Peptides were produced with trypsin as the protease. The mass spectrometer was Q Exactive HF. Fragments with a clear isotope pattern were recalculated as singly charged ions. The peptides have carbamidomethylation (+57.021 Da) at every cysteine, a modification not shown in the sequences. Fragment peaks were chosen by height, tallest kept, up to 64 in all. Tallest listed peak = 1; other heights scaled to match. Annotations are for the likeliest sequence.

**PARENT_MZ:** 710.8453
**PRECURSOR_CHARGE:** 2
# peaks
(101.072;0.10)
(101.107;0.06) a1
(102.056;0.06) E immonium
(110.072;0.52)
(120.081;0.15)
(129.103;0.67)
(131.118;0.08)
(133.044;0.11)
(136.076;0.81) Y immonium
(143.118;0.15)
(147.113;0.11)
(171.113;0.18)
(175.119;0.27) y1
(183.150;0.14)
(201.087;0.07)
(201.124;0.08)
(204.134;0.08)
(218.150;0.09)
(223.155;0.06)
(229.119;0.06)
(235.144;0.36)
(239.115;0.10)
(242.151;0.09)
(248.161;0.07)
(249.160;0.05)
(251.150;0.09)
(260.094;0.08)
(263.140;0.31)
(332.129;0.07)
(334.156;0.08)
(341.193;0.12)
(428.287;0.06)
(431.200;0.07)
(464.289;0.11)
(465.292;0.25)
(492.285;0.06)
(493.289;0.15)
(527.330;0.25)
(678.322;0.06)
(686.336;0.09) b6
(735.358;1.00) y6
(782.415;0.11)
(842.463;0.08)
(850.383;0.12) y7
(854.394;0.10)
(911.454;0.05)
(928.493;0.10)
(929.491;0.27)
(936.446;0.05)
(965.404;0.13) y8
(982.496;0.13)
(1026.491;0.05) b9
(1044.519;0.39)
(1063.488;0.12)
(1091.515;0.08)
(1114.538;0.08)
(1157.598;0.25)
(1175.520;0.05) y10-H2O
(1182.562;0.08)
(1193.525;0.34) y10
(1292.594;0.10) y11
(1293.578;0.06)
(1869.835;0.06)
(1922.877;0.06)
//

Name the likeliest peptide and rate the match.
KVEVDDPWGYGR, 0.99

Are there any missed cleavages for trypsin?
After K1; 1 in total.

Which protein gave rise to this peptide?
Cytochrome c oxidase subunit 1 (ctaD4, A0ABY3Z9I6), residues 506 to 517.